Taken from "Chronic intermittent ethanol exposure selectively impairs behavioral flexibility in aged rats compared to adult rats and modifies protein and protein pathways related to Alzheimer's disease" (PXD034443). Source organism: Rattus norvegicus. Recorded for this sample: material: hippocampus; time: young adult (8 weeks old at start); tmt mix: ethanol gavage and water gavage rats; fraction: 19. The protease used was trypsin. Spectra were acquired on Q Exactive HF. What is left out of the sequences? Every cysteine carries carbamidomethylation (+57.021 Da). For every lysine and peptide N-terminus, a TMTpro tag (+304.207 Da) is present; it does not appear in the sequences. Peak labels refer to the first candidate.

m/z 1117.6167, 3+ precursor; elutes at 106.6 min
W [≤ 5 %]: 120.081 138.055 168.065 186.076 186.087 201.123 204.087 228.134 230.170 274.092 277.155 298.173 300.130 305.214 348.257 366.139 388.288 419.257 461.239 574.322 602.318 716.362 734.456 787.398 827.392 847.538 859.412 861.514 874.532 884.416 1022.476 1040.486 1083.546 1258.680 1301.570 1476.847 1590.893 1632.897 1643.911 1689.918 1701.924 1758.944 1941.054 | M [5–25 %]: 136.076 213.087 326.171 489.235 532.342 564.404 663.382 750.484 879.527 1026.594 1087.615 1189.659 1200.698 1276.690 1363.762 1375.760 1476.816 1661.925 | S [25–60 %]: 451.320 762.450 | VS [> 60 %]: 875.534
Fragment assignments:
mz,ion
451.320,y1 +K
564.404,y2 +L
750.484,y3 +W
879.527,y4 +E
1026.594,y5 +F
1189.659,y6 +Y
1276.690,y7 +S
1375.760,y8 +V
1476.816,y9 +T
1632.897,y11 +GV
1689.918,y12 +G
419.257,b1 +N
532.342,b2 +I
663.382,b3 +M
762.450,b4 +V
875.534,b5 +I
1087.615,b7 +PD
1200.698,b8 +L
1363.762,b9 +Y
1476.847,b10 +L
1590.893,b11 +N
1661.925,b12 +A
861.514,y4-18
1258.680,y7-18
1643.911,b12-18
1701.924,b13-17
1758.944,b14-17
734.456,a4
847.538,a5
186.087,int(NA)
201.123,int(VT)
213.087,int(PD)
228.134,int(LN)
277.155,int(LY)
300.130,int(NAGG)
326.171,int(IPD)
489.235,int(PDLY)
602.318,int(PDLYL)
716.362,int(PDLYLN)
120.081,immonium F
136.076,immonium Y
305.214,cleaved tag
Best hit: NIMVIPDLYLNAGGVTVSYFEWLK
Confidence in the match: near certain
Modified residues: only the fixed ones; Precursor error: +0.0 ppm; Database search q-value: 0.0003; Protein match: Glutamate dehydrogenase 1, mitochondrial (Glud1, P10860); Species: Rattus norvegicus; Precursor neutral mass: 3349.828 Da